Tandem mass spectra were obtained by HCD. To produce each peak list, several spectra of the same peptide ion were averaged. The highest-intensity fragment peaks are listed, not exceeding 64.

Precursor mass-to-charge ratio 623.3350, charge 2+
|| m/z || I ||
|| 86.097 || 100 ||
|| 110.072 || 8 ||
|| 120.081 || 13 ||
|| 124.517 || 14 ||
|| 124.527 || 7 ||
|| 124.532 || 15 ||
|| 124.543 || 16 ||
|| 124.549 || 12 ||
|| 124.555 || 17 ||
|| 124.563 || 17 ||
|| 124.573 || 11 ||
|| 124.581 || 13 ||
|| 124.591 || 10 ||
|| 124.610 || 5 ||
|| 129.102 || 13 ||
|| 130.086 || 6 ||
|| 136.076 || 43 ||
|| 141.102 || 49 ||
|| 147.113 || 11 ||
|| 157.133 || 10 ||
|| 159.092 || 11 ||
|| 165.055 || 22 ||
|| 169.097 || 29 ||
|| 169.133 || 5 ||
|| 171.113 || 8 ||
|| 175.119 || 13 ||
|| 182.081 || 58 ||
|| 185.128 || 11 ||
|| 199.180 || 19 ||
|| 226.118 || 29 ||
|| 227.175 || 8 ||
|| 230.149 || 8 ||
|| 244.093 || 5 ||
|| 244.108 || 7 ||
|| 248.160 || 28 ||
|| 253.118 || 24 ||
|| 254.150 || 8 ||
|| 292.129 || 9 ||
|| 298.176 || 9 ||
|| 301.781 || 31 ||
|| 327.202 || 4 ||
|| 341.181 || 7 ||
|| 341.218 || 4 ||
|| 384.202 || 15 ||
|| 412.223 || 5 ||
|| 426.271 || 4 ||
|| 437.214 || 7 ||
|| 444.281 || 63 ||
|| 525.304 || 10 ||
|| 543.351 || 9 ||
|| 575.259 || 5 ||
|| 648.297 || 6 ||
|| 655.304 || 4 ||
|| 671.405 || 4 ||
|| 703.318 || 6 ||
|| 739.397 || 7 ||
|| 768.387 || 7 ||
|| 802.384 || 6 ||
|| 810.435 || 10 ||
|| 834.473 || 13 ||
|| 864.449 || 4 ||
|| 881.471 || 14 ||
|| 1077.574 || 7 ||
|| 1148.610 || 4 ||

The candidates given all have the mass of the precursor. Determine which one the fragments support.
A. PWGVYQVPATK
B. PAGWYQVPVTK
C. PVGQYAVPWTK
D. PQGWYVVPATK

B.

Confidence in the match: 0.99
Identified fragments: {"y1-18": 129.102, "y1-17": 130.086, "imm Y": 136.076, "a2": 141.102, "y1": 147.113, "imm W": 159.092, "b2": 169.097, "b3": 226.118, "y2-18": 230.149, "y2": 248.160, "int(PVT)": 298.176, "y6-18^2": 327.202, "y4-18": 426.271, "y4": 444.281, "y5": 543.351, "b5": 575.259, "y6": 671.405, "b6": 703.318, "b7": 802.384, "y7": 834.473, "y9": 1077.574, "y10": 1148.610}